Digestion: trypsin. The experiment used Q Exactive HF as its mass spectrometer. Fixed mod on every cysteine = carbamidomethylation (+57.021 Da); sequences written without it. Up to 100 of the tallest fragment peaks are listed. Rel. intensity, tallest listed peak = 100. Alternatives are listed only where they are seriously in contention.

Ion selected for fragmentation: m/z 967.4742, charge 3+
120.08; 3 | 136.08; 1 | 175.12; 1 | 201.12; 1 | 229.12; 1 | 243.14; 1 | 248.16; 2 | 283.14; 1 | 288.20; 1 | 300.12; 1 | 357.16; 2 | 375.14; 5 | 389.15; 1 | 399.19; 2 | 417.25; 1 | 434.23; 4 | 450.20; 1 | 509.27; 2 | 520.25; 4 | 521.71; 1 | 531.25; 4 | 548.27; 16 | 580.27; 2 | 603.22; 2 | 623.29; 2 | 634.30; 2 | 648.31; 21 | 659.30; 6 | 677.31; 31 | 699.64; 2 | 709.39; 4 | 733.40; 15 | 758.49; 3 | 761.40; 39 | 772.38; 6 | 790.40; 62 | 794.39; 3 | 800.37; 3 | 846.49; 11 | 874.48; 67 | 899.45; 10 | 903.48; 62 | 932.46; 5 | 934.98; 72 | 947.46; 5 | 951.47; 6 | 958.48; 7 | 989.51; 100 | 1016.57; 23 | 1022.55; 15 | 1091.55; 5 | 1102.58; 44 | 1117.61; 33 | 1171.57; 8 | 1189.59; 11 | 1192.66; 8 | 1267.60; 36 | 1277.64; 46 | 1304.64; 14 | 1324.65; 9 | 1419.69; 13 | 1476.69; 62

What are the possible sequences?
RSEFQLIDLSDDGFCTLLLENGETK
Confidence: 99%

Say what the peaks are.
y2 248.16, y4 434.23, y5 548.27, y6 677.31, y7 790.40, y8 903.48, y9 1016.57, y10 1117.61, y11 1277.64, b4 520.25, b5 648.31, b6 761.40, b7 874.48, b8 989.51, b9 1102.58, b11 1304.64, b12 1419.69, b13 1476.69, y5-NH3 531.25, y6-H2O 659.30, y7-H2O 772.38, y17-H2O(2+) 947.46, a6 733.40, a7 846.49, internal LS 201.12, internal ID 229.12, internal LE 243.14, imm(F) 120.08

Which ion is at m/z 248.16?
What appears at m/z 248.16 is y2, namely the last 2 residues (TK), charge 1+.

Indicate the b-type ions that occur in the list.
b4, b5, b6, b7, b8, b9, b11, b12 and b13.

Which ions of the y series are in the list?
y2, y4, y5, y6, y7, y8, y9, y10 and y11.

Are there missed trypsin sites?
1, after R1.